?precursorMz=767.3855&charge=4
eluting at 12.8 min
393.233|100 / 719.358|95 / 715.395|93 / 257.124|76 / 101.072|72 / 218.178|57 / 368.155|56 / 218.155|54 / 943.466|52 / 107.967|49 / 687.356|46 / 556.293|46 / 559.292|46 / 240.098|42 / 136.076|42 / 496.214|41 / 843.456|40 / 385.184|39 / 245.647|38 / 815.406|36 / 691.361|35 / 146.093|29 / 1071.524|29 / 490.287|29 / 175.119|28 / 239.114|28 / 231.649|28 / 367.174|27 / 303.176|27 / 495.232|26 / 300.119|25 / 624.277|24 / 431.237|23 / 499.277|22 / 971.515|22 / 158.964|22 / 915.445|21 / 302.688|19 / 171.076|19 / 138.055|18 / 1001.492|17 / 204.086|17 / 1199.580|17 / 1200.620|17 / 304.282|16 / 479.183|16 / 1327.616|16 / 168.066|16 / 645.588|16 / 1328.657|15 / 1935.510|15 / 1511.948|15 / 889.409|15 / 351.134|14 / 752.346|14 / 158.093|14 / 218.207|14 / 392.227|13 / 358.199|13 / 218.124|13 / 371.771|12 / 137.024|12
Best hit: [TMT6plex]-YPPQQQQQQQQQQQQQQQQQQR [confident, 99%]
Intensity explained: 39%
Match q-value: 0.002
Protein: AT-rich interaction domain 1A (Arid1a, D4A3E3)
Species: Rattus norvegicus
Observed mass: 3065.513 Da
Assignments: 393.233 (b1) | 715.395 (b4) | 101.072 (immonium Q) | 943.466 (y7) | 687.356 (y5) | 559.292 (y4) | 136.076 (immonium Y) | 843.456 (b5) | 385.184 (internal-QQQ) | 815.406 (y6) | 1071.524 (y8) | 490.287 (b2) | 175.119 (y1) | 303.176 (y2) | 431.237 (y3) | 971.515 (b6) | 1199.580 (y9) | 158.093 (y1-17)

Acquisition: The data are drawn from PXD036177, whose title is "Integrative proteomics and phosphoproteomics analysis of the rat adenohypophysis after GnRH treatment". The sample derives from Rattus norvegicus. Sample conditions: material: adenohypophysis; multiplexed conditions: negative control and GnRH (gonadorelin) treated. The enzyme used for digestion was trypsin. The fragmentation method was HCD, and the measurements were made on Q Exactive HF.